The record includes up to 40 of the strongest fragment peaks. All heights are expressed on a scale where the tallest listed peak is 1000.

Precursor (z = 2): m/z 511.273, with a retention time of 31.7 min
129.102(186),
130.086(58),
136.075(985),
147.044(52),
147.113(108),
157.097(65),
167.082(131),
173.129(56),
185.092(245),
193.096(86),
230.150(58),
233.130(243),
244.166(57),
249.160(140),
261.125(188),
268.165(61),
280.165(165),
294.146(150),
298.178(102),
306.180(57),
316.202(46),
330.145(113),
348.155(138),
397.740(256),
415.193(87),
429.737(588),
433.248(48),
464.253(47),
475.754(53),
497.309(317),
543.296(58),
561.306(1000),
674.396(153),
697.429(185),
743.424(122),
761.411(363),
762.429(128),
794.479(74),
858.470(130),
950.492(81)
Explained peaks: [(147.113, "y1 +K"), (294.146, "y2 +M(+15.99)"), (464.253, "y4 +GI"), (561.306, "y5 +P"), (674.396, "y6 +L"), (761.411, "y7 +S"), (858.470, "y8 +P"), (429.737, "y8²⁺"), (261.125, "b2 +YP"), (348.155, "b3 +S"), (129.102, "y1-H2O"), (130.086, "y1-NH3"), (230.150, "y2-CH4SO"), (497.309, "y5-CH4SO"), (697.429, "y7-CH4SO"), (743.424, "y7-H2O"), (794.479, "y8-CH4SO"), (397.740, "y8-CH4SO²⁺"), (330.145, "b3-H2O"), (233.130, "a2"), (157.097, "internal PS-CO"), (167.082, "internal PS-H2O"), (185.092, "internal PS"), (268.165, "internal LPG"), (280.165, "internal PSL-H2O"), (298.178, "internal PSL"), (136.075, "immonium Y")]
Match: YPSLPGIM(+15.99)K
Estimated confidence: very high
Chemical formula: C47H76N10O13S
Share of listed intensity explained: 87%
Observed mass: 1020.531 Da
Order taken from the database: G6-I7

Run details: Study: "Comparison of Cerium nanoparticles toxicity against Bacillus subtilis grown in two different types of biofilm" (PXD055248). Species sampled: Bacillus subtilis. Peptides were produced with trypsin as the protease. Acquisition was done on Q Exactive.